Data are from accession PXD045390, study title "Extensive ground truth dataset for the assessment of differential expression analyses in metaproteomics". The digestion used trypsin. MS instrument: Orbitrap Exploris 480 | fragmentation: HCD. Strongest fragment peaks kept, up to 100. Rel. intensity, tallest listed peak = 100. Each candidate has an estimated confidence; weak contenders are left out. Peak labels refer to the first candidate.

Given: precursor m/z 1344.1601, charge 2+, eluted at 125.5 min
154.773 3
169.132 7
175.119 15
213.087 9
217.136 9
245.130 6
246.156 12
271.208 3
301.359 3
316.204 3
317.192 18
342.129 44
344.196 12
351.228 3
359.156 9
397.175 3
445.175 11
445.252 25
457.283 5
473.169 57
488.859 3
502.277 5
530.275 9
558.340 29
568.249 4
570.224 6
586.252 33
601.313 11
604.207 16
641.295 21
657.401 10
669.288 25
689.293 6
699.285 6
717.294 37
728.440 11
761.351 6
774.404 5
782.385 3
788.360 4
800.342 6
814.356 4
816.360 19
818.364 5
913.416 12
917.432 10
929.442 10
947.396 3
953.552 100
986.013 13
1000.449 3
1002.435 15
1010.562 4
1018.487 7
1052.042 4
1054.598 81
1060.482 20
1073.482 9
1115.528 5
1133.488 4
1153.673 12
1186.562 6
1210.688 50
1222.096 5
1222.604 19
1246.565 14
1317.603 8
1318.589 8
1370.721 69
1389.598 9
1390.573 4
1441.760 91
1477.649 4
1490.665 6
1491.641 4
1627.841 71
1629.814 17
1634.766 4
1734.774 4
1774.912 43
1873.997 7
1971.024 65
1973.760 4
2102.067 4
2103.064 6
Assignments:
mz,ion
175.119,y1 +R
246.156,y2 +A
317.192,y3 +A
445.252,y4 +Q
558.340,y5 +I
657.401,y6 +V
728.440,y7 +A
953.552,y9 +PQ
1054.598,y10 +T
1153.673,y11 +V
1210.688,y12 +G
1370.721,y13 +C(+57.02)
1441.760,y14 +A
1627.841,y15 +W
1774.912,y16 +F
1971.024,y18 +PV
986.013,y18++
2102.067,y19 +M
1222.096,y22++ +PDE
245.130,b2 +IM
586.252,b5 +PDE
717.294,b6 +M
814.356,b7 +P
913.416,b8 +V
1060.482,b9 +F
1246.565,b10 +W
1317.603,b11 +A
1734.774,b15
568.249,b5-H2O
699.285,b6-H2O
217.136,a2
213.087,int. PD
342.129,int. PDE
344.196,int. PVF
473.169,int. MPDE
530.275,int. PVFW
570.224,int. PDEMP
601.313,int. PVFWA
669.288,int. PDEMPV
2103.064,y19 isotope
Call: IMPDEMPVFWAC(+57.02)GVTPQAVIQAAR
How sure: very strong, 99%
PTMs: carbamidomethylation on C12; Monoisotopic mass: 2686.3070 Da; Matched intensity: 77%; Cleavages seen: 19 of 23; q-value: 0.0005; Measured neutral mass: 2686.306 Da; Residues the ladder does not order: I1-M2, P3-E5, P16-Q17